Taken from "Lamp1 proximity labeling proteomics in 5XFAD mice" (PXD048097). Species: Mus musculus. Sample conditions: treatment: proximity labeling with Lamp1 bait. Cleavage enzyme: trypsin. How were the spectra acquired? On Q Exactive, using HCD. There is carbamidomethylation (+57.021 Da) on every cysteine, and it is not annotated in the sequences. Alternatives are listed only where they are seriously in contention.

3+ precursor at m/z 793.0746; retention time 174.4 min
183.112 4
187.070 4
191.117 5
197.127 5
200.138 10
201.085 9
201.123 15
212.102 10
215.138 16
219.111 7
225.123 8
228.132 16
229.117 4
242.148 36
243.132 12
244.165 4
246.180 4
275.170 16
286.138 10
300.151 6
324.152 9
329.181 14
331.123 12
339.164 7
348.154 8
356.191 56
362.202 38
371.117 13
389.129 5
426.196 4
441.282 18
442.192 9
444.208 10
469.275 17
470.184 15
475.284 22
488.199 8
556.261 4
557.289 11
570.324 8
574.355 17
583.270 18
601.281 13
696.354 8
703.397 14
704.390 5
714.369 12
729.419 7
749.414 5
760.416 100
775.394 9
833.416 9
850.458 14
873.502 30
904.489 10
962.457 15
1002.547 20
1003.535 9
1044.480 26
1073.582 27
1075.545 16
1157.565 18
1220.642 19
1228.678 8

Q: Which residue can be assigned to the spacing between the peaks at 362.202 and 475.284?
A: Observed 113.082, residue mass 113.084, matched to leucine or isoleucine (L/I).

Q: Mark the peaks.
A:
187.070 internal AD
191.117 internal FA-CO
200.138 y2-H2O+
201.085 internal AE
201.123 y2-NH3+
215.138 internal EL-CO
219.111 internal FA
225.123 internal EL-H2O
229.117 internal DI
243.132 internal EL
275.170 y3+
286.138 internal GEV
329.181 internal LSGA
331.123 internal SGAD
348.154 internal FAE
362.202 y4+
371.117 b4-H2O+
389.129 b4+
470.184 b5-H2O+
475.284 y5+
488.199 b5+
574.355 y6+
583.270 b6-H2O+
601.281 b6+
696.354 b7-H2O+
703.397 y7+
714.369 b7+
760.416 y8+
873.502 y9+
1002.547 y10+
1044.480 b11+
1073.582 y11+
1157.565 b12+
1220.642 y12+

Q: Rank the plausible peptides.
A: ESGDVLLSGADIFAELGEVISGAK (secure, 99%)